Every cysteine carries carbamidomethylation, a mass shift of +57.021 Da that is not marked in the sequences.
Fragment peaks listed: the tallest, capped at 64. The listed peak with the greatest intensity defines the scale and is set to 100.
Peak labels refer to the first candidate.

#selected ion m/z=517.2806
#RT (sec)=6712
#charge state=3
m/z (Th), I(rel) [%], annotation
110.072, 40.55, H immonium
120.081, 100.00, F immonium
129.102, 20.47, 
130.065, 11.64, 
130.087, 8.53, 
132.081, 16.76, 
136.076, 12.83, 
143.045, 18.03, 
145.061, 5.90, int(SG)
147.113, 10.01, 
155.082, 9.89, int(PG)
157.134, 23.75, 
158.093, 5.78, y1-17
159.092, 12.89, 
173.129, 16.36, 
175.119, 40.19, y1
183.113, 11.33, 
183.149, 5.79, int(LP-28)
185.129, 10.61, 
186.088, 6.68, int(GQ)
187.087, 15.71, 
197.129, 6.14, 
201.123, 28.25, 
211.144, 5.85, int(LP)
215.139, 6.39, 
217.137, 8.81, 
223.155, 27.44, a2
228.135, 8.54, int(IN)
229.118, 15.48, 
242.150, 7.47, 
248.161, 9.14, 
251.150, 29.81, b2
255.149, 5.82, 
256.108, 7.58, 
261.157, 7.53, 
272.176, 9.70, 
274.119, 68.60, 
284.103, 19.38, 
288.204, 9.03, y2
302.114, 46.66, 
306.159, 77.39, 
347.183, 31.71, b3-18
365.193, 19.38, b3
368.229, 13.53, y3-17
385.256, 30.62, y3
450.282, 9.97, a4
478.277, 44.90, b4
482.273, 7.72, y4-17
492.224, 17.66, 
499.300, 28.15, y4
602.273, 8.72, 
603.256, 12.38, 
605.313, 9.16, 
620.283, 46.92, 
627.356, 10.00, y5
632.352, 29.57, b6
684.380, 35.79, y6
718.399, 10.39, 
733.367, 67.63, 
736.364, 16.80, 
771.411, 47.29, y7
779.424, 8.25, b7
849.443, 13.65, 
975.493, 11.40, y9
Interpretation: HINLPGFSGQNPLR, 99%
Formula: C69H108N22O19 | Error: +2.5 ppm | Share of listed intensity explained: 47% | Bonds covered: 12 of 13 | Organism: Homo sapiens

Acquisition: The biological material was derived from Homo sapiens. Recorded for this sample: material: colon mucosa biopsy (sigmoid); clinical group: ulcerative colitis (non-inflamed tissue); method: nanoLC C18, Q Exactive Plus, positive DDA, label-free. Precursors were fragmented using HCD.